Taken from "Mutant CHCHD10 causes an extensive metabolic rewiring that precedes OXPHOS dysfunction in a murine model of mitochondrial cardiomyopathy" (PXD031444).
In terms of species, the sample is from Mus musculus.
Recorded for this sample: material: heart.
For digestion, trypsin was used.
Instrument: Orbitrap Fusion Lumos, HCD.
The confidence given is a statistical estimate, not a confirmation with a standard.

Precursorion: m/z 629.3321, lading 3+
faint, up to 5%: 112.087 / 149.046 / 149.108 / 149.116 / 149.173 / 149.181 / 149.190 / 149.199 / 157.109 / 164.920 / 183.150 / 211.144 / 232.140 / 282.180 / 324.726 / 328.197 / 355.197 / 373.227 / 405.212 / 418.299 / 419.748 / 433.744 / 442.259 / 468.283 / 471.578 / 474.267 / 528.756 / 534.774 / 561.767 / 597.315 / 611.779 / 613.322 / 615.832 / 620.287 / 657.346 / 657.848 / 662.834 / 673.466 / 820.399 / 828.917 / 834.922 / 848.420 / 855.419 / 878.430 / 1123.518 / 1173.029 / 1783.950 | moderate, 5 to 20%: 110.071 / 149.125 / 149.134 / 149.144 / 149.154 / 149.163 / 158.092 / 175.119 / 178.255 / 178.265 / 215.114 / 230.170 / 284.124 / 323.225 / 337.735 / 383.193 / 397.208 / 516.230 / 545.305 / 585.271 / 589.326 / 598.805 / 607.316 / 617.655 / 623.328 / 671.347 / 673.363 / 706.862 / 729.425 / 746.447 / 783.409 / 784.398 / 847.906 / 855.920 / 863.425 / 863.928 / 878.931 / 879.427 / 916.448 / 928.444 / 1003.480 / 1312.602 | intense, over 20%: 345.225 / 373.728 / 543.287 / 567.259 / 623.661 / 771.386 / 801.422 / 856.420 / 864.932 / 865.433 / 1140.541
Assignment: [+304.2071]-LRGDHSDQQAELGR
Estimated probability: 99%
Also possible: none in contention
Monoisotopic mass: 1884.9727 Da
Mass error: +1.0 ppm
Backbone bonds with an ion: 11 of 13
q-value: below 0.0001
Protein's organism: Mus musculus
Observed mass: 1884.974 Da
Residues whose order the peaks leave open: R2-D4
Annotation: 110.071 is immonium H, 112.087 is immonium R-17, 157.109 is y(1)-18, 158.092 is y(1)-17, 175.119 is y(1), 215.114 is y(2)-17, 232.140 is y(2), 328.197 is y(3)-17, 345.225 is y(3), 373.728 is b(4)^2, 418.299 is b(1), 433.744 is b(5)-17^2, 442.259 is b(5)^2, 474.267 is y(4), 534.774 is b(7)-17^2, 543.287 is b(7)^2, 545.305 is y(5), 561.767 is y(10)-18^2, 598.805 is b(8)-17^2, 607.316 is b(8)^2, 623.328 is precursor-18^3, 623.661 is precursor-17^3, 662.834 is b(9)-17^2, 671.347 is b(9)^2, 673.363 is y(6), 706.862 is b(10)^2, 729.425 is b(4)-17, 746.447 is b(4), 771.386 is b(11)^2, 783.409 is y(7)-18, 784.398 is y(7)-17, 801.422 is y(7), 916.448 is y(8), 1003.480 is y(9), 1123.518 is y(10)-17, 1140.541 is y(10)